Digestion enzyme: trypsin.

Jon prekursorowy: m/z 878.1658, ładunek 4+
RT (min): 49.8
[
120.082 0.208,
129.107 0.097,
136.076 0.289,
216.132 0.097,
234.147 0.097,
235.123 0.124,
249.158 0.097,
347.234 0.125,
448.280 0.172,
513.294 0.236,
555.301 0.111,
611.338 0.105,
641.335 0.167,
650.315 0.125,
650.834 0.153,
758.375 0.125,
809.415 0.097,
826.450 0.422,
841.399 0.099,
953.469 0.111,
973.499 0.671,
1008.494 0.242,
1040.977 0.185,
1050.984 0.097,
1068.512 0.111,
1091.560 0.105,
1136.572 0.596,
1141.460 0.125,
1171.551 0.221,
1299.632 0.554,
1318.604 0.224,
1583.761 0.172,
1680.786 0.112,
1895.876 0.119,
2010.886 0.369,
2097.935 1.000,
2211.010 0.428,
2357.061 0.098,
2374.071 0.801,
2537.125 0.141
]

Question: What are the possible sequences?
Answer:
1. KSPSIQGQFYYISDNTPHQSYDDLNYTLSK | 99%

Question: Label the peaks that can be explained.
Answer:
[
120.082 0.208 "F immonium",
129.107 0.097 "?",
136.076 0.289 "Y immonium",
216.132 0.097 "b2",
234.147 0.097 "y2",
235.123 0.124 "?",
249.158 0.097 "?",
347.234 0.125 "y3",
448.280 0.172 "y4",
513.294 0.236 "b5",
555.301 0.111 "?",
611.338 0.105 "y5",
641.335 0.167 "?",
650.315 0.125 "b11 2+",
650.834 0.153 "?",
758.375 0.125 "?",
809.415 0.097 "b8-NH3",
826.450 0.422 "b8",
841.399 0.099 "?",
953.469 0.111 "?",
973.499 0.671 "b9",
1008.494 0.242 "?",
1040.977 0.185 "y18-NH3 2+",
1050.984 0.097 "?",
1068.512 0.111 "y9",
1091.560 0.105 "?",
1136.572 0.596 "b10",
1141.460 0.125 "?",
1171.551 0.221 "?",
1299.632 0.554 "b11",
1318.604 0.224 "y11",
1583.761 0.172 "y13",
1680.786 0.112 "y14",
1895.876 0.119 "y16",
2010.886 0.369 "y17",
2097.935 1.000 "y18",
2211.010 0.428 "y19",
2357.061 0.098 "y20-NH3",
2374.071 0.801 "y20",
2537.125 0.141 "y21"
]

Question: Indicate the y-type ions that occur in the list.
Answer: y2, y3, y4, y5, y9, y11, y13, y14, y16, y17, y18, y19, y20 and y21.